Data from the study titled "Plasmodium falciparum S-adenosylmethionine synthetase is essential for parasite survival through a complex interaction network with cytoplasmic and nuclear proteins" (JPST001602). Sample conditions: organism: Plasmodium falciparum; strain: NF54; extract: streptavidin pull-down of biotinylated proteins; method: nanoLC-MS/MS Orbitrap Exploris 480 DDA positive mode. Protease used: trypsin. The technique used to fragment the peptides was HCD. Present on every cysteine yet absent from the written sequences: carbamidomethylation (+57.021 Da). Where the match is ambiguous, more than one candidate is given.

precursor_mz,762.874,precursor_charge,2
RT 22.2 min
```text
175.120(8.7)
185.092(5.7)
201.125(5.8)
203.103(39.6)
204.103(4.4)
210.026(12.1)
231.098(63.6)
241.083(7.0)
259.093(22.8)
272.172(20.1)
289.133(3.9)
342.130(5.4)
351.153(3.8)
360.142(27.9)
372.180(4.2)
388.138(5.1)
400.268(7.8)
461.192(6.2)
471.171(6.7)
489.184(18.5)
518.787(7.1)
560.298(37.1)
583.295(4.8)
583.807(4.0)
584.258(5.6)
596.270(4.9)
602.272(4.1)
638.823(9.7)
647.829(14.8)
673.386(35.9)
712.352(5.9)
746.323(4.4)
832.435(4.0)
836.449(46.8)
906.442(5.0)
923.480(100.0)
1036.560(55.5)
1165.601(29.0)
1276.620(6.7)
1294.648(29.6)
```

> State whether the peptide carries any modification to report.
No, none.

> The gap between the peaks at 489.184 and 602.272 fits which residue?
They sit 113.088 apart, and that matches leucine or isoleucine (L/I) (residue mass 113.084).

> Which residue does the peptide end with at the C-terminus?
It is arginine (R).

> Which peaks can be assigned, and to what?
175.12 y1 | 272.17 y2 | 400.27 y3 | 560.30 y4 | 673.39 y5 | 836.45 y6 | 923.48 y7 | 1036.56 y8 | 518.79 y8++ | 1165.60 y9 | 1294.65 y10 | 647.83 y10++ | 712.35 y11++ | 231.10 b2 | 360.14 b3 | 489.18 b4 | 602.27 b5 | 906.44 y7-NH3 | 638.82 y10-H2O++ | 342.13 b3-H2O | 471.17 b4-H2O | 584.26 b5-H2O | 203.10 a2 | 461.19 a4 | 201.13 internal-LS | 241.08 internal-EE-H2O | 259.09 internal-EE | 289.13 internal-CK | 372.18 internal-EEL | 388.14 internal-EEE

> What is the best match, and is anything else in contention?
TEEELSYICKPR
Confidence: 99%
Other possibilities: n/a

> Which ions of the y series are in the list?
y1, y2, y3, y4, y5, y6, y7, y8, y9, y10 and y11.

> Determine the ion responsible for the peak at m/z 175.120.
m/z 175.120 is assigned as y1, that is, the last residue (R), charge 1+.